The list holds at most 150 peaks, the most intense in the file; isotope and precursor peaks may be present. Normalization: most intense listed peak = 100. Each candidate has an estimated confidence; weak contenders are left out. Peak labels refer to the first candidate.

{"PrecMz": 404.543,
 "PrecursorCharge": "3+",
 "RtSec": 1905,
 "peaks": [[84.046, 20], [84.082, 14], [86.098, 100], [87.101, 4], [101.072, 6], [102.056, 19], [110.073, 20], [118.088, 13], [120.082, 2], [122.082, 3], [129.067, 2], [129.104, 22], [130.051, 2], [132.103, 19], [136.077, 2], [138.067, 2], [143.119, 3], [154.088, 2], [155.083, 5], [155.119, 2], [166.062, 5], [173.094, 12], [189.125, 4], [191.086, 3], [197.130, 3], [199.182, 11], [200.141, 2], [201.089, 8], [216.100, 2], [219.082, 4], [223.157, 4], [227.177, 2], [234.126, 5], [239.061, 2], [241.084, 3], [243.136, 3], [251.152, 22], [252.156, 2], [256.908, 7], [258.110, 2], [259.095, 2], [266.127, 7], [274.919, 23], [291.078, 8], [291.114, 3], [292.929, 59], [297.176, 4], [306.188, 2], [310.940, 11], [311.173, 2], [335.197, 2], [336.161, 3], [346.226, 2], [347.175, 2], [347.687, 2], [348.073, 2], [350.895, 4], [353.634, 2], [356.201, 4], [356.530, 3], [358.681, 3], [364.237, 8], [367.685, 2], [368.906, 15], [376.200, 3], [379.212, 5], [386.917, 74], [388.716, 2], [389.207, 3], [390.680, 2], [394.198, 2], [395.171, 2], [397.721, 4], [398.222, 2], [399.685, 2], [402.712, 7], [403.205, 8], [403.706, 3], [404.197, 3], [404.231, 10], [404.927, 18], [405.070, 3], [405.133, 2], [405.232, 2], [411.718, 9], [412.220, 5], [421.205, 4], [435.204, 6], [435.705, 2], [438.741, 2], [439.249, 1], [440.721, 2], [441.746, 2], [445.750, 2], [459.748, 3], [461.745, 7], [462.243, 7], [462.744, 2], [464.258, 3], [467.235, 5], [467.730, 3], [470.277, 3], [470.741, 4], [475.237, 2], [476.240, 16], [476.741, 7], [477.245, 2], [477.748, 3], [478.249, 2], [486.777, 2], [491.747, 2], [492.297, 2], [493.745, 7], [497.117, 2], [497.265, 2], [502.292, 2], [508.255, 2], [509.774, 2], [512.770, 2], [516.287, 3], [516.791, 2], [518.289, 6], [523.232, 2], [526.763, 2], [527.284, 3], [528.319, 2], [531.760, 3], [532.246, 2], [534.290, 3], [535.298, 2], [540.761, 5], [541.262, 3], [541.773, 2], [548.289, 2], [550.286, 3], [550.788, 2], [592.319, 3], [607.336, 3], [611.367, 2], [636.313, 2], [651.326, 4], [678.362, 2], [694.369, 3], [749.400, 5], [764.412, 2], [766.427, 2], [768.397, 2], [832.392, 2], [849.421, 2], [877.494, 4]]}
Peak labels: 86.098 is imm. L/I, 110.073 is imm. H, 84.046 is imm. E-H2O, 132.103 is y1, 102.056 is imm. E, 476.240 is b8^2, 173.094 is a2, 411.718 is b7^2, 201.089 is b2, 402.712 is b7-H2O^2, 476.741 is b8^2 iso1, 101.072 is imm. Q, 467.235 is b8-H2O^2, 412.220 is b7^2 iso1, 540.761 is b9^2, 87.101 is imm. L/I iso1, 467.730 is b8-NH3^2, 607.336 is b5, 243.136 is y2-H2O, 470.277 is b4, 694.369 is b6, 541.262 is b9^2 iso1, 531.760 is b9-H2O^2, 440.721 is y7-H2O^2, 347.687 is b6^2, 497.265 is y8-H2O^2, 477.245 is b8^2 iso2, 532.246 is b9-NH3^2, 541.773 is b9^2 iso2
First choice: AELRHSQEEL, probability 99%
Mods: none
Chemical formula: C50H82N16O19
Calculated mass: 1210.5942 Da
Matched intensity: 32%
Cleavages seen: 7 of 9
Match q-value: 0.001
From protein: Enhancer of mRNA-decapping protein 4 (EDC4, Q6P2E9)
Location: 962-971
Organism: Homo sapiens
Measured neutral mass: 1210.607 Da
Probably co-isolated: LLHQEGAKM(ox)AV, 3+, precursor 404.89. Ions: 118.088 is y1, 189.125 is y2, 227.177 is b2, 336.161 is y3, 364.237 is b3, 464.258 is y4, 492.297 is b4, 535.298 is y5, 592.319 is y6, 678.362 is b6, 749.400 is b7, 849.421 is y8, 877.494 is b8

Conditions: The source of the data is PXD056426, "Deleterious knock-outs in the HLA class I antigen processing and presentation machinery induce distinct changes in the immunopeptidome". Source organism: Homo sapiens. Sample conditions: strain: HAP1; material: cultured cells; extract: HLA class I immunopeptides (W6/32 immunoprecipitation). Which protease was used? None; the peptides were measured undigested. The instrument in this experiment was Q Exactive HF; ions were fragmented by HCD.